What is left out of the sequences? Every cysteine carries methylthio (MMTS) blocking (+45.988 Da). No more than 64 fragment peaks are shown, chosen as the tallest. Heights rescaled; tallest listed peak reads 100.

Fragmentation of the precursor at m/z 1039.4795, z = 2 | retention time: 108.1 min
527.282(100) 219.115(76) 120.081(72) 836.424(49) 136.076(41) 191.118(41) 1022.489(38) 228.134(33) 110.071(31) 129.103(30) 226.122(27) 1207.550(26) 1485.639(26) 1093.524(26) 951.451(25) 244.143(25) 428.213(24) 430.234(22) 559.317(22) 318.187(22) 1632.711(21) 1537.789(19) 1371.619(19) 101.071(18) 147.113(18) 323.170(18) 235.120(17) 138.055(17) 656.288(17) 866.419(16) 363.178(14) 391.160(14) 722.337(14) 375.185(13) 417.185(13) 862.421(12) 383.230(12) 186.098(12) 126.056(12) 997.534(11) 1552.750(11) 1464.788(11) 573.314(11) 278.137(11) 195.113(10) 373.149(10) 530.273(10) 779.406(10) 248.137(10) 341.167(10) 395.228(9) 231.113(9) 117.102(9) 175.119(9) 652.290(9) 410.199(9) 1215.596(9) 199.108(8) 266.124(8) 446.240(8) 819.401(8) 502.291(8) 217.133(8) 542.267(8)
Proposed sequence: AFVQFDYNAADGGYGANGIK, firm
Modified residues: none; Formula: C94H132N24O30; Calculated monoisotopic mass: 2076.9541 Da; Matched intensity: 49%; Cleavages seen: 13 of 19; Order not shown by the fragments: A1-F2, D6-Y7, G13-Y14, A16-I19
Peak labels: 101.071 (Imm-Q) | 120.081 (Imm-F) | 129.103 (y1-H2O) | 136.076 (Imm-Y) | 147.113 (y1) | 191.118 (a2) | 219.115 (b2) | 228.134 (internal VQ) | 318.187 (b3) | 391.160 (internal QFD) | 446.240 (b4) | 502.291 (y5) | 559.317 (y6) | 779.406 (y8) | 819.401 (y9-NH3) | 836.424 (y9) | 951.451 (y10) | 1022.489 (y11) | 1093.524 (y12) | 1207.550 (y13) | 1485.639 (y15) | 1632.711 (y16)

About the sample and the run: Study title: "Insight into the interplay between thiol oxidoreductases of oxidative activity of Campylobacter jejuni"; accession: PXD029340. In terms of species, the sample is from Campylobacter jejuni subsp. jejuni 81116. The peptides come from proteins digested with trypsin. Analysis was carried out on Q Exactive.